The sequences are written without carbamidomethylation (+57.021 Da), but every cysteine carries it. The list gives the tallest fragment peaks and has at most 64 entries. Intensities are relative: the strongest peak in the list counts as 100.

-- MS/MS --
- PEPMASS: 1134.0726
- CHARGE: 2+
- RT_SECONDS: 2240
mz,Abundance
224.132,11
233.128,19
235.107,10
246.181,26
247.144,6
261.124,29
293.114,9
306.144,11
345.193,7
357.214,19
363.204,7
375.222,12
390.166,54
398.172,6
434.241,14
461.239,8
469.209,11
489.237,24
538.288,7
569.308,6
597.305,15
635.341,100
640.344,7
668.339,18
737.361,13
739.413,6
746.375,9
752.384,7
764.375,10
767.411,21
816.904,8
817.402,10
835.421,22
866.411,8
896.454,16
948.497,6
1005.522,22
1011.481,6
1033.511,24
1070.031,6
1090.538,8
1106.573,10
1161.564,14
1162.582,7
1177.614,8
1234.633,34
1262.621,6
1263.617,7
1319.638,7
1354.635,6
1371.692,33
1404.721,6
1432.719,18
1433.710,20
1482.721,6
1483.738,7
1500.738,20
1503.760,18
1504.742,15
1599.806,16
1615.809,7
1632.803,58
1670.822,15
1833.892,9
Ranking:
#1 KAYAYAVEHGATGIAEPYEVK (99%)
Modifications: none
Chemical formula: C104H155N25O32
Calculated monoisotopic mass: 2266.1270 Da
Mass error: +1.6 ppm
Explained intensity: 89%
Bonds covered: 18 of 20
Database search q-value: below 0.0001
Measured neutral mass: 2266.131 Da
Explained peaks: {"y2+": 246.18, "y3+": 375.22, "y4+": 538.29, "y5+": 635.34, "y6+": 764.38, "y7+": 835.42, "y8+": 948.50, "y9+": 1005.52, "y10+": 1106.57, "y11+": 1177.61, "y12+": 1234.63, "y13+": 1371.69, "y14+": 1500.74, "y15+": 1599.81, "y16+": 1670.82, "y17+": 1833.89, "y20++": 1070.03, "b3+": 363.20, "b4+": 434.24, "b5+": 597.31, "b6+": 668.34, "b7+": 767.41, "b8+": 896.45, "b9+": 1033.51, "b10+": 1090.54, "b11+": 1161.56, "b12+": 1262.62, "b13+": 1319.64, "b14+": 1432.72, "b15+": 1503.76, "b15++": 752.38, "b16+": 1632.80, "b16++": 816.90, "b19++": 1011.48, "y3-H2O+": 357.21, "y6-H2O+": 746.38, "y7-H2O+": 817.40, "y14-H2O+": 1482.72, "b3-H2O+": 345.19, "a5+": 569.31, "a6+": 640.34, "a7+": 739.41, "a14+": 1404.72, "internal PY-CO": 233.13, "internal AY": 235.11, "internal PY": 261.12, "internal YE": 293.11, "internal AYA": 306.14, "internal EPY": 390.17, "internal YAY": 398.17, "internal AYAY": 469.21, "internal PYEV": 489.24, "b12+ 13C": 1263.62}

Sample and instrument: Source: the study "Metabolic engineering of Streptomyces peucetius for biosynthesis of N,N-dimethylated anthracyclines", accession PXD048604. Species sampled: Streptomyces peucetius subsp. caesius. Biomass lysed in SDS buffer, chloroform-methanol precipitation, RapiGest, DTT/iodoacetamide, trypsin digestion, StageTip C18 desalting; nanoLC (HSS T3 C18) on Q Exactive HF, positive DDA, MaxQuant LFQ. Digested with trypsin. Instrument: Q Exactive HF (fragmentation by HCD).